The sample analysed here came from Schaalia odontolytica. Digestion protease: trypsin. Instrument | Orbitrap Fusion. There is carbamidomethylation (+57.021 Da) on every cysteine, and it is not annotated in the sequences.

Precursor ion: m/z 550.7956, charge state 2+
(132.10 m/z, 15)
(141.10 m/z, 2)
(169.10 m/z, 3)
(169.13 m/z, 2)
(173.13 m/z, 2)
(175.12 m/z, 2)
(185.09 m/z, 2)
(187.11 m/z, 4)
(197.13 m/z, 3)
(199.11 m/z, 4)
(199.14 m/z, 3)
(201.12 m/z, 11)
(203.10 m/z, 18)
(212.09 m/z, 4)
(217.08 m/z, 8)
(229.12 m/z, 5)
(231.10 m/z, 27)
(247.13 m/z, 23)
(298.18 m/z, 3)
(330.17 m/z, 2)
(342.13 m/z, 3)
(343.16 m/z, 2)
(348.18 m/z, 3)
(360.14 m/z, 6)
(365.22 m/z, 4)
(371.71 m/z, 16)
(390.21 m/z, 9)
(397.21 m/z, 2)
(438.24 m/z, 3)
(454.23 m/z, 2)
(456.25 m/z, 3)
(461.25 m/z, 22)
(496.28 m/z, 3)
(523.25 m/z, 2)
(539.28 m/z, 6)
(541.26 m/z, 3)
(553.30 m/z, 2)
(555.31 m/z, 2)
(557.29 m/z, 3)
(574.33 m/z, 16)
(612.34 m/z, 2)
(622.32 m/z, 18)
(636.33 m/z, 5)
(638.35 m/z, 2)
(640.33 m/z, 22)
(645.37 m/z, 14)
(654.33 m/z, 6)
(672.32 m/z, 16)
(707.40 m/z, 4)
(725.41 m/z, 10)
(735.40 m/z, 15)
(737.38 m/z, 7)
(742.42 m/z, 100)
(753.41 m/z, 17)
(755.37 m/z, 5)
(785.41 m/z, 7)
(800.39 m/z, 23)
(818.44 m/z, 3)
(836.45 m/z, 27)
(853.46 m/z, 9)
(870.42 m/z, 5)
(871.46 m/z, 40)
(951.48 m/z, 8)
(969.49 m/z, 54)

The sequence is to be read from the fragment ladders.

The precursor sits at m/z 550.7956 with charge 2+, so the neutral mass is 1099.577 Da.

Stepping through the y ions from the C-terminus, beginning from water plus a proton (19.018):
y1 132.10: +113.08 = L/I
y2 247.13: +115.03 = D
y3 348.18: +101.05 = T
Beyond the last y ion, up to the whole peptide (MH+): 752.40 = a gap of unknown composition

Reading from the N-terminal end, the b series starts at a proton (1.007):
b2 197.13: +196.12 = a gap (could be P + V, in either order)
b3 298.18: +101.05 = T
b5 496.28: +198.10 = a gap (could be P + T, in either order)
b6 553.30: +57.02 = G
b7 640.33: +87.03 = S
b8 753.41: +113.08 = L/I
b10 969.49: +216.08 = a gap (could be D + T, or E + S, in either order)
Last b -> MH+ - H2O (whole peptide): 113.08 = L/I

These steps get as far as <196.12>T<198.10>GSLTDL, leaving the gaps open. Leu and Ile weigh the same, so both are written L.

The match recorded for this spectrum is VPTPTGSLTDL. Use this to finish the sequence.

VP accounts for the 196.12 gap (calc. 196.121).
PT accounts for the 198.10 gap (calc. 198.100).
The peptide's calculated mass is 1099.576 Da.

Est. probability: 0.98
Matched peaks:
  132.10 y1
  247.13 y2
  348.18 y3
  197.13 b2
  298.18 b3
  496.28 b5
  553.30 b6
  640.33 b7
  753.41 b8
  969.49 b10
  229.12 y2-18
  330.17 y3-18
  785.41 y8-18
  622.32 b7-18
  735.40 b8-18
  836.45 b9-18
  951.48 b10-18
  169.13 a2
  612.34 a7
  343.16 PTGS internal
  397.21 PTPT internal
  454.23 PTPTG internal
  456.25 PTGSL internal
  541.26 PTPTGS internal
  557.29 PTGSLT internal